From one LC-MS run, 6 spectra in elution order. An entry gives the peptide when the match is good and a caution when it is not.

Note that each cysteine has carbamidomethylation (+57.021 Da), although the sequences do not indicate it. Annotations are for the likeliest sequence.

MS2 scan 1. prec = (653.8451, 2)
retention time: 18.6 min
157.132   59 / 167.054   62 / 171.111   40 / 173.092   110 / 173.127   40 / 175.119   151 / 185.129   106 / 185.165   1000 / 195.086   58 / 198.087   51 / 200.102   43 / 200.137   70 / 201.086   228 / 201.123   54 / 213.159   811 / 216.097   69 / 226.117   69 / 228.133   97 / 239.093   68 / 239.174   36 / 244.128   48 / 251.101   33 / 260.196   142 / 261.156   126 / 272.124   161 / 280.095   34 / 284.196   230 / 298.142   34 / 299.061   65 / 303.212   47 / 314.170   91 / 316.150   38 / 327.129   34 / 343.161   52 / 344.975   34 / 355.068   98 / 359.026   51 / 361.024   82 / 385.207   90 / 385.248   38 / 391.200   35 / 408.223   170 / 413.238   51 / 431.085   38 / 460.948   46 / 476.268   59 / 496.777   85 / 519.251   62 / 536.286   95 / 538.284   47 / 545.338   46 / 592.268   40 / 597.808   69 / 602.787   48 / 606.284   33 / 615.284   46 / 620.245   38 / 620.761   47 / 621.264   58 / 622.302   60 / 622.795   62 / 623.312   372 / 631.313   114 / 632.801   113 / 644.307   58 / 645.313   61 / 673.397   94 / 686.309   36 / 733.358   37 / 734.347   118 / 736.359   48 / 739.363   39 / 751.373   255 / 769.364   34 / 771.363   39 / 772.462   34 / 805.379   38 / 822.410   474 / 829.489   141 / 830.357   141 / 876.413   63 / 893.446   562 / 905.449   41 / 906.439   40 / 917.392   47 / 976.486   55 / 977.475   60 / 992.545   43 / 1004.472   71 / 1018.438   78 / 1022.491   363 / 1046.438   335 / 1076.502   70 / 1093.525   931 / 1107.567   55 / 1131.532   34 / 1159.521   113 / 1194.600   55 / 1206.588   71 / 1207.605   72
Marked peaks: -
Putative peptide: not identified

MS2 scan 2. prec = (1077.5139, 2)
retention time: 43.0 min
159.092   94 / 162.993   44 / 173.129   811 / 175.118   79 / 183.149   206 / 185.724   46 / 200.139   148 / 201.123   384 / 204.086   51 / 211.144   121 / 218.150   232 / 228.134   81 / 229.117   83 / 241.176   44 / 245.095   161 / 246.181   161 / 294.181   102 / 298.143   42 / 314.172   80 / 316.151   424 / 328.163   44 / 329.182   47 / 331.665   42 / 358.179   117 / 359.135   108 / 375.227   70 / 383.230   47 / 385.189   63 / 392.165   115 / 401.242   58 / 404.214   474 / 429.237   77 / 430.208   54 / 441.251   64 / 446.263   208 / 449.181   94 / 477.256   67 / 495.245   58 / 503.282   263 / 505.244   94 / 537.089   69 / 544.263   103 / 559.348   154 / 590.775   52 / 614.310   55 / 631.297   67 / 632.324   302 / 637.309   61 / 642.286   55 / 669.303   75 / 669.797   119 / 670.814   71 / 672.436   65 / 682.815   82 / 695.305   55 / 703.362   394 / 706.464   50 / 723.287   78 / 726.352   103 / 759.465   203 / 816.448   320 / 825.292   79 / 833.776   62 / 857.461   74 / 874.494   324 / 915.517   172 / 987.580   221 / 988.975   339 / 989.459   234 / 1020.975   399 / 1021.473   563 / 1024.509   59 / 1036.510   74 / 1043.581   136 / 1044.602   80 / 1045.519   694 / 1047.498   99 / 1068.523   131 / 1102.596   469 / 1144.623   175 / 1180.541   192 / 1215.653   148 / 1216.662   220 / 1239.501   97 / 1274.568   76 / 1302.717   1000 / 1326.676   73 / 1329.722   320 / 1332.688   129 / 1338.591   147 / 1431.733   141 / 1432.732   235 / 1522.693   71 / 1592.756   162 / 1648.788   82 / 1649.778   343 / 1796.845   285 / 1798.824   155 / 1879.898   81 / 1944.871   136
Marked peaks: -
Putative peptide: none found
Part of the spectrum fits: LPM[Oxidation]FGCTDATQVLAEVGEAK [z=2] - 211.144 is b2, 218.150 is y2, 358.179 is b3, 404.214 is y4, 503.282 is y5, 505.244 is b4, 632.324 is y6, 703.362 is y7, 816.448 is y8, 915.517 is y9, 1144.623 is y11, 1215.653 is y12, 1431.733 is y14, 1648.788 is y16

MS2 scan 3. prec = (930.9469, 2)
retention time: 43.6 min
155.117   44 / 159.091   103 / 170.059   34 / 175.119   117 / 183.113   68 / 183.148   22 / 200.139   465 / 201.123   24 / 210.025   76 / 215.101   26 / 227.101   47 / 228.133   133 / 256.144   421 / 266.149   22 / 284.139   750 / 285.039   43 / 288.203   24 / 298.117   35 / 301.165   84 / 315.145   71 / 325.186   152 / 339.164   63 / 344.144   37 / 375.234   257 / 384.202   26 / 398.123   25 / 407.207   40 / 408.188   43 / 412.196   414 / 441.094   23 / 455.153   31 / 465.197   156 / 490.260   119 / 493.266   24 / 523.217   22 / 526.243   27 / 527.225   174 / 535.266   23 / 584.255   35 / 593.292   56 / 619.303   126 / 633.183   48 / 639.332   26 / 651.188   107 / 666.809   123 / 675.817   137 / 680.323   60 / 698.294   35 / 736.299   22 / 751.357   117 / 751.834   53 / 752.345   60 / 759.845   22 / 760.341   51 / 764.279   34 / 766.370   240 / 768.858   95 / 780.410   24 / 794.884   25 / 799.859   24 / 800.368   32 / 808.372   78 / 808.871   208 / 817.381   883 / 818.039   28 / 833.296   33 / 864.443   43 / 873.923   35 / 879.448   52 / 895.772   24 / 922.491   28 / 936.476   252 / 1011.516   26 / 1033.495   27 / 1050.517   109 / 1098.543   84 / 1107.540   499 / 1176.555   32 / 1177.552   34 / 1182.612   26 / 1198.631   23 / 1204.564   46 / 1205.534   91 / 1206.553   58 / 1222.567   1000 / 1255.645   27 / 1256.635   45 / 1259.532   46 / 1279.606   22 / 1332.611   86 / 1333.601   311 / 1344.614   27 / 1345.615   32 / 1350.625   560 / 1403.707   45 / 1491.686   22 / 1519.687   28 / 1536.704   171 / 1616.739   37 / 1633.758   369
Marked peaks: -
Putative peptide: unassigned

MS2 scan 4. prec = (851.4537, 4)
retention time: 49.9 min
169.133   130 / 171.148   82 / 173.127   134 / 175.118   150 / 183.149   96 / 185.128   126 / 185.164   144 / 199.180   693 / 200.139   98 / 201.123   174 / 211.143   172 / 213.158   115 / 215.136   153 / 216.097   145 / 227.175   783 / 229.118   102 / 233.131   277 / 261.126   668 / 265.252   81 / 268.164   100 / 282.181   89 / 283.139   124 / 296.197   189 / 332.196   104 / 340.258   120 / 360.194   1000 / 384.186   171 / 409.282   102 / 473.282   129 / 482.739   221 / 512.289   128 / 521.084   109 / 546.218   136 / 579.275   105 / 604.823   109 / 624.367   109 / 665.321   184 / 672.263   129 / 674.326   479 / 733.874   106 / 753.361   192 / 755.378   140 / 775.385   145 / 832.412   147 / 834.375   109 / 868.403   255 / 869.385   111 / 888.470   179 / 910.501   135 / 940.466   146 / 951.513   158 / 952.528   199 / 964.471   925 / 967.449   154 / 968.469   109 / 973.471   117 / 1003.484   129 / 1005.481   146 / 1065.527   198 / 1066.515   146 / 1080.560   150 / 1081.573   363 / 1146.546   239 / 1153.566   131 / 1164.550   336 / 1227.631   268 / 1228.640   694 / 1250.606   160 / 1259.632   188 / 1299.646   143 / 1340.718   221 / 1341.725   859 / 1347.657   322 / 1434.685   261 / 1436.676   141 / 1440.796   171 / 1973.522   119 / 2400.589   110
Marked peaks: 175.118 is y1 +R, 964.471 is y8, 482.739 is y8^2, 1065.527 is y9 +T, 1250.606 is y11 +GQ, 1347.657 is y12 +P, 674.326 is y12^2, 1434.685 is y13 +S, 227.175 is b2 +IL, 340.258 is b3 +I, 261.126 is y4-NH3^2, 665.321 is y12-H2O^2, 199.180 is a2, 282.181 is int(IPA), 283.139 is int(PGQ), 384.186 is int(PGQT)
Putative peptide: ILIPAASALSLAQQDYTVISPGQTPLSEYEAR (strong)
Monoisotopic mass: 3401.7719 Da
Mass error: +4.1 ppm
Protein match: 4a-hydroxytetrahydrobiopterin dehydratase (A0A2Z4WTD4)

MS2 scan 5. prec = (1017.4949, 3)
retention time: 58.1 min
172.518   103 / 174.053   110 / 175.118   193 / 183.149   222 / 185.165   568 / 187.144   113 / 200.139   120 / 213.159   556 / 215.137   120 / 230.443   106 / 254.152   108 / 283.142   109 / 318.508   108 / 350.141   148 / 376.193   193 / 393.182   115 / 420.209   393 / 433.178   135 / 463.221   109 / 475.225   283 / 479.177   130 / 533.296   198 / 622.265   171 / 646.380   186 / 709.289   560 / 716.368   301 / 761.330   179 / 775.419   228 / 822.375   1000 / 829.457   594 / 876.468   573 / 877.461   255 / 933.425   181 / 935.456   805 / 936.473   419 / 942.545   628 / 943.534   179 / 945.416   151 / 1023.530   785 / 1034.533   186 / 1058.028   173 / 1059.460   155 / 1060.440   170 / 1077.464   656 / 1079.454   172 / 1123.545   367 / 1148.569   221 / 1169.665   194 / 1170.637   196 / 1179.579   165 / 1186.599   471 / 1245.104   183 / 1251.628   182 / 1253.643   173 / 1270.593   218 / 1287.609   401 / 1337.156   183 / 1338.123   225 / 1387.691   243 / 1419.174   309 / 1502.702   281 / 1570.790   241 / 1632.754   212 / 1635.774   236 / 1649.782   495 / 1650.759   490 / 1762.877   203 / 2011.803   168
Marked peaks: -
Putative peptide: not identified

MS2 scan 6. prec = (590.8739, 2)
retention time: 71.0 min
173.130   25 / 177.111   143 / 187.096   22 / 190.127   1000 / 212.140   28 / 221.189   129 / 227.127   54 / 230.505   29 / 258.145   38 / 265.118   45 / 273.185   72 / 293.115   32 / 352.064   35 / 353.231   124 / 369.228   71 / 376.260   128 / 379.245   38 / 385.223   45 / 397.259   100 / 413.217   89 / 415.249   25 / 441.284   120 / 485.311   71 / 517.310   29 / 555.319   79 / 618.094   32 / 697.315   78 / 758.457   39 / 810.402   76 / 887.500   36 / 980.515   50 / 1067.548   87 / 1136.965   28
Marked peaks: -
Putative peptide: not identified

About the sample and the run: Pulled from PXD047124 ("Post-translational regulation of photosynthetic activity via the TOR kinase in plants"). The sample under study is from Nicotiana benthamiana. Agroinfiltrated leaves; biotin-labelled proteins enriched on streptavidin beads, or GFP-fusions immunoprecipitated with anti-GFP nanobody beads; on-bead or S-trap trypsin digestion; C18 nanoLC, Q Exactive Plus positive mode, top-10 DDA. Recorded for this sample: material: leaf. Peptides were produced with trypsin as the protease. Precursors were fragmented using HCD.